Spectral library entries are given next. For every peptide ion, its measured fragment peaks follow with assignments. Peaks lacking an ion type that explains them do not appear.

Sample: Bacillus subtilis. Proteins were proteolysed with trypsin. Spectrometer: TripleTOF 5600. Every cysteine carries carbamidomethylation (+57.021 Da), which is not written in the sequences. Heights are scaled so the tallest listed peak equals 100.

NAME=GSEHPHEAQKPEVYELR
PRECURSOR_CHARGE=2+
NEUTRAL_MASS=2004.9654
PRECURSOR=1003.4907
|mass|norm. int.|Ion|
|:-:|:-:|:-:|
|905.4713|100|y7|
|1595.8223|89|y13|
|235.1190|82|int HP|
|1232.6649|74|y10|
|411.1627|59|b4|
|383.1668|59|a4|
|288.2029|54|y2|
|1361.7059|52|y11|
|1033.5662|33|y8|
|1161.6158|29|y9|
|267.1085|28|int EH|
|774.3120|27|b7|
|798.9092|25|y13^2 M+1|
|1498.7609|25|y12|
|679.3716|24|y5|
|364.1601|22|int EHP|
|175.1194|21|y1|
|798.4119|21|y13^2|
|691.3527|19|int PHEAQK|
|249.0976|17|int EH-H2O|
|393.1504|17|b4-H2O|
|749.8907|15|y12^2|
|563.2593|15|int PHEAQ|
|746.3257|14|a7|
|645.2762|13|b6|
|973.4069|12|b9|
|845.3542|7|b8|
|1101.5065|7|b10|
|435.1987|7|int PHEA|
|580.3056|7|y4|
|1309.5981|6|b12-H2O|
|508.2151|5|b5|
|618.2748|5|int PEVYE|
|1344.6915|5|y11-NH3|
|326.1706|4|int PEV|
|293.1142|4|int YE|
|239.1133|4|int EH-CO|
|227.1026|4|int PE|
|256.0923|4|b3-H2O|
|207.1252|3|int HP-CO|
Certainty: 99%

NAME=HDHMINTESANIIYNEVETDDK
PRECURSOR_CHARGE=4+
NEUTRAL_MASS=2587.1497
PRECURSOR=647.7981
|mass|norm. int.|Ion|
|:-:|:-:|:-:|
|372.1445|100|b3-H2O|
|521.1852|59|b4|
|478.2216|38|y4|
|960.3989|33|b8-H2O|
|384.1343|32|int DHM|
|377.1678|32|y3|
|589.2477|29|y5-H2O|
|503.1825|26|b4-H2O|
|634.2682|26|b5|
|706.3281|26|y6|
|407.1610|24|int YNE|
|978.4246|22|b8|
|253.0980|22|b2|
|130.0875|21|y1-NH3|
|524.7185|21|b9-NH3^2|
|831.3665|20|b7-H2O|
|245.1167|20|y2-NH3|
|524.2150|19|b9-H2O^2|
|390.1581|19|b3|
|748.3151|19|b6|
|225.0973|17|a2|
|231.0933|16|y4-NH3^2|
|1065.4436|15|b9|
|1250.5265|15|b11|
|235.0807|14|b2-H2O|
|1112.4873|14|y9|
Certainty: 99%